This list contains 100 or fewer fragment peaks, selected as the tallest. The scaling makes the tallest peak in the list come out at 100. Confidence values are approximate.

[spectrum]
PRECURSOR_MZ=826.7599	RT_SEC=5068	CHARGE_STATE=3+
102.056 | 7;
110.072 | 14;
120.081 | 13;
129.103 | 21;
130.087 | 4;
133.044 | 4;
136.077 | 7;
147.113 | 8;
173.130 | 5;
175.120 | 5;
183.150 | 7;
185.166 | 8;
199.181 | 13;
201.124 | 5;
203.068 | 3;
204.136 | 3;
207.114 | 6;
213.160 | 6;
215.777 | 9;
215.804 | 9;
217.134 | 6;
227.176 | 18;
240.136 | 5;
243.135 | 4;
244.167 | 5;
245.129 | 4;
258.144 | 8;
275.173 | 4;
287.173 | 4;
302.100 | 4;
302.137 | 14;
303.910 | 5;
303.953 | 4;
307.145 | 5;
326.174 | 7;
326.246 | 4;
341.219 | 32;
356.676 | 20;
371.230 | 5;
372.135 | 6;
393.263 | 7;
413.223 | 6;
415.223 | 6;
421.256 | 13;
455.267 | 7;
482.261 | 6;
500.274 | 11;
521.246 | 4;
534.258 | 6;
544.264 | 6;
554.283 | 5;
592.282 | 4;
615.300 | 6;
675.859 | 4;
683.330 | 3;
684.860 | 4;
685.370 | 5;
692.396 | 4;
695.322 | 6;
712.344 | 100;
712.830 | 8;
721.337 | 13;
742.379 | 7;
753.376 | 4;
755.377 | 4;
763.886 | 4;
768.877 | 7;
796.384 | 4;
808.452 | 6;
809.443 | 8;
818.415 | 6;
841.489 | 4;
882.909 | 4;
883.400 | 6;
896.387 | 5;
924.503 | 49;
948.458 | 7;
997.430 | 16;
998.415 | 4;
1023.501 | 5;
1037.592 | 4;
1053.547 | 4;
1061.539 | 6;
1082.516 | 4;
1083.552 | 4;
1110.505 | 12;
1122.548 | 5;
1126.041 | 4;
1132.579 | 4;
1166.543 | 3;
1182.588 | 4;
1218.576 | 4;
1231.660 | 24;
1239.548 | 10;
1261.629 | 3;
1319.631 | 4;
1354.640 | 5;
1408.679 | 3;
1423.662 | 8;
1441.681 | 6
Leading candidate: EKIEPIDVEEGDSIVLPC[Carbamidomethyl]NPPK, probability 0.90
Modified residues: carbamidomethylation on C18; Mass error: +8.8 ppm; Matched intensity: 54%; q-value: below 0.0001
Interpreted peaks: 147.113: y1, 244.167: y2, 341.219: y3, 455.267: y4, 615.300: y5, 712.344: y6, 356.676: y6++, 1037.592: y9, 258.144: b2, 371.230: b3, 500.274: b4, 413.223: b7++, 924.503: b8, 1053.547: b9, 1182.588: b10, 1354.640: b12, 1441.681: b13, 721.337: b13++, 129.103: y1-H2O, 130.087: y1-NH3, 695.322: y6-NH3, 1408.679: y13-NH3, 240.136: b2-H2O, 482.261: b4-H2O, 692.396: b6-H2O, 1423.662: b13-H2O, 712.830: b13-NH3++, 768.877: b14-H2O++, 818.415: b15-H2O++, 102.056: a1, 173.130: internal-SI-CO, 185.166: internal-IV-CO, 201.124: internal-SI, 203.068: internal-DS, 213.160: internal-IV, 243.135: internal-IE, 302.100: internal-EGD, 326.174: internal-PID, 326.246: internal-IVL, 372.135: internal-PC[Carbamidomethyl]N, 415.223: internal-DSIV, 554.283: internal-PIDVE, 683.330: internal-PIDVEE, 133.044: C(cam) immonium

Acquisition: Organism: Mus musculus. Experimental condition: genotype: wild type; health: healthy. Cleavage enzyme: trypsin. Mass spectrometer: Q Exactive HF-X. Fragmentation method: HCD.